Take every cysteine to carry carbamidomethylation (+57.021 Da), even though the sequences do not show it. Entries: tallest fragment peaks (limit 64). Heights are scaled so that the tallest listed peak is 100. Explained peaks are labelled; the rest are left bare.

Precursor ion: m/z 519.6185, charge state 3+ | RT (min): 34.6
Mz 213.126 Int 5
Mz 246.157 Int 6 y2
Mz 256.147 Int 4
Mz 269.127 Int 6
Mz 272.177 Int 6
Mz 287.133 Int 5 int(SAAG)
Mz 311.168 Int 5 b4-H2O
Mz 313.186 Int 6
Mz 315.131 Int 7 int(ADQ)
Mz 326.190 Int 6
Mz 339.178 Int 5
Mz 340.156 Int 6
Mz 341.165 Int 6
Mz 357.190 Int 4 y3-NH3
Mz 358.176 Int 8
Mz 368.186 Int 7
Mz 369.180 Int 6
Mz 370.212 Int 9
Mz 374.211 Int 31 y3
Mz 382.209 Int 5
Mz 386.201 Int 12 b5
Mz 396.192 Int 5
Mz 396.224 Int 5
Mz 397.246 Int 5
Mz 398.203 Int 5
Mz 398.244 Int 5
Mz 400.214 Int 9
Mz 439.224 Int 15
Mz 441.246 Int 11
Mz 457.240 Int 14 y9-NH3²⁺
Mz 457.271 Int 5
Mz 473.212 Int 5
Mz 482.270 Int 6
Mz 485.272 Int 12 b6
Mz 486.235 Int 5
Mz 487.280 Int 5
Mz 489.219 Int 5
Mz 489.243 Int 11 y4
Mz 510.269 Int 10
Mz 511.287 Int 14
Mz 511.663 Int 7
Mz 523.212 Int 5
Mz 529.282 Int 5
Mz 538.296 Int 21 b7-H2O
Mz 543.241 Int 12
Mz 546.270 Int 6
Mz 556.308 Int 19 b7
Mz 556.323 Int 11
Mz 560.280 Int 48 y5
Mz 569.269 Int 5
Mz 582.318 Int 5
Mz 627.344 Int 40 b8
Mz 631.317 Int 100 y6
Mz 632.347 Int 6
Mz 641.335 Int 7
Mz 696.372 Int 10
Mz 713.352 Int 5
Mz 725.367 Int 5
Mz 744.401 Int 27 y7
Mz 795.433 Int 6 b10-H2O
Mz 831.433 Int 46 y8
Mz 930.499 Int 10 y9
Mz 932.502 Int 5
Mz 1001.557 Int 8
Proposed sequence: VSAAGVAAVSLAADQAR
P(correct): 0.99
Mods: none
Share of listed intensity explained: 58%
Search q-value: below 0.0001
Taxon: Caulobacter vibrioides
Residues whose order the peaks leave open: V1-G5, A16-R17

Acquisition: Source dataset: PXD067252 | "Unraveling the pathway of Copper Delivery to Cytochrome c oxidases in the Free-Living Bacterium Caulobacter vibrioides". The sample comes from Caulobacter vibrioides NA1000. The sample: strain: NA1000; material: whole cells. Protease used: trypsin. Which instrument? timsTOF Pro.